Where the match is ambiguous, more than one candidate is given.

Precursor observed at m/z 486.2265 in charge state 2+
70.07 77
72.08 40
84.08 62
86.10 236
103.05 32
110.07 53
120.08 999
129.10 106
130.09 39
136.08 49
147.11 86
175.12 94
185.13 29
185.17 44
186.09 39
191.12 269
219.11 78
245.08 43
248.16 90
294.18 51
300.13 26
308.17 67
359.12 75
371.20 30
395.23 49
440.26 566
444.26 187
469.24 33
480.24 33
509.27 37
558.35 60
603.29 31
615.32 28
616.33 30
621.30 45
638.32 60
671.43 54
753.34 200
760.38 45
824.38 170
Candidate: FADENFTK
Confidence: 99%
Modified residues: none
Monoisotopic mass: 970.4396 Da
Error: -1.2 ppm
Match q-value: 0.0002
Protein match: Peptidyl-prolyl cis-trans isomerase (SMACR_01404, A0A8S8ZUD7)
Taxon: Sordaria macrospora
Observed mass: 970.438 Da
Residues the ladder does not order: none
What each peak is:
70.07 77 ?
72.08 40 ?
84.08 62 Imm-K-NH3
86.10 236 ?
103.05 32 ?
110.07 53 ?
120.08 999 Imm-F
129.10 106 y1-H2O
130.09 39 y1-NH3
136.08 49 ?
147.11 86 y1
175.12 94 ?
185.13 29 ?
185.17 44 ?
186.09 39 ?
191.12 269 a2
219.11 78 b2
245.08 43 internal DE
248.16 90 y2
294.18 51 ?
300.13 26 ?
308.17 67 ?
359.12 75 internal DEN
371.20 30 ?
395.23 49 y3
440.26 566 ?
444.26 187 ?
469.24 33 ?
480.24 33 ?
509.27 37 y4
558.35 60 ?
603.29 31 ?
615.32 28 ?
616.33 30 ?
621.30 45 y5-NH3
638.32 60 y5
671.43 54 ?
753.34 200 y6
760.38 45 ?
824.38 170 y7

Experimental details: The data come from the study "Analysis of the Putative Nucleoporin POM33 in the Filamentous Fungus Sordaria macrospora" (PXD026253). Source organism: Sordaria macrospora. Sample details: material: mycelium; medium: biomalt maize medium (BMM), liquid; time: 3 days growth; extract: anti-TagRFP-T pulldown, in-gel tryptic digest. The protein sample was treated with trypsin for digestion. MS/MS acquired on Q Exactive HF. The software merged each recognised isotope cluster into one peak at charge 1.